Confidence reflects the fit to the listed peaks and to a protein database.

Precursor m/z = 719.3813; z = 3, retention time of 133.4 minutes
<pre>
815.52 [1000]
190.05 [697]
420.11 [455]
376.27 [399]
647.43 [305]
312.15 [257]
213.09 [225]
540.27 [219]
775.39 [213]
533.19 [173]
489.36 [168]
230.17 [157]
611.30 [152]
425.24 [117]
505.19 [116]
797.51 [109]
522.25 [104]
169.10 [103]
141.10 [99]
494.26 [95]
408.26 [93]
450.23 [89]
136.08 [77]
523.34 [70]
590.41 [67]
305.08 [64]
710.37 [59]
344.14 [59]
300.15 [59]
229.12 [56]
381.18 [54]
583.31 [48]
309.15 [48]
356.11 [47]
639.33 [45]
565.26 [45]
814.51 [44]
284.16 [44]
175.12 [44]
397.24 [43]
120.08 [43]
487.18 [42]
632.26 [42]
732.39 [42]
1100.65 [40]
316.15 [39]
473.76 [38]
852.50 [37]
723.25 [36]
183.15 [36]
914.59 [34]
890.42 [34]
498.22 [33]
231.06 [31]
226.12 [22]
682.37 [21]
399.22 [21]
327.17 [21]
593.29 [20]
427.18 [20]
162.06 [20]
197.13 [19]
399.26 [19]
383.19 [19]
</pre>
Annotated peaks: {"y(1)": 376.27, "y(2)": 489.36, "y(3)": 590.41, "y(4)": 647.43, "y(6)": 815.52, "y(6)^2": 408.26, "y(7)": 914.59, "y(9)": 1100.65, "b(1)": 190.05, "b(2)": 305.08, "b(3)": 420.11, "b(4)": 533.19, "b(5)": 632.26, "y(6)-H2O": 797.51, "y(6)-H2O^2": 399.26, "b(3)-CH4SO": 356.11, "a(1)": 162.06, "a(4)": 505.19, "int PA-CO": 141.10, "int PA": 169.10, "int VP": 197.13, "int PD": 213.09, "int PAG": 226.12, "int DI": 229.12, "int DD": 231.06, "int LDA": 300.15, "int VPD": 312.15, "int PAGT": 327.17, "int DDI": 344.14, "int DAVP": 383.19, "int VLDA": 399.22, "int DIVP": 425.24, "int PDVLD": 540.27, "int PDVLDA": 611.30, "whole tag": 230.17}
Possible peptides:
1. (ac)-M(ox)DDIVPDVLDAVPAGTIK(tmt), probability 99%
PTMs: acetylation on the N-terminus, oxidation on M1 and a TMT 6/10/11-plex tag on K18
Elemental formula: C92[13C]4H159N20[15N]O32S
Cleavages seen: 12 of 17
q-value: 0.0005
Precursor neutral mass: 2155.122 Da
Residues the ladder does not order: P6-L9, D10-A11, P13-A14

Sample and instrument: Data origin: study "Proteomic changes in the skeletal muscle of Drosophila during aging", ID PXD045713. Taxon: Drosophila melanogaster. Peptides were generated by digestion with trypsin. Acquisition details: instrument Orbitrap Fusion, fragmentation HCD.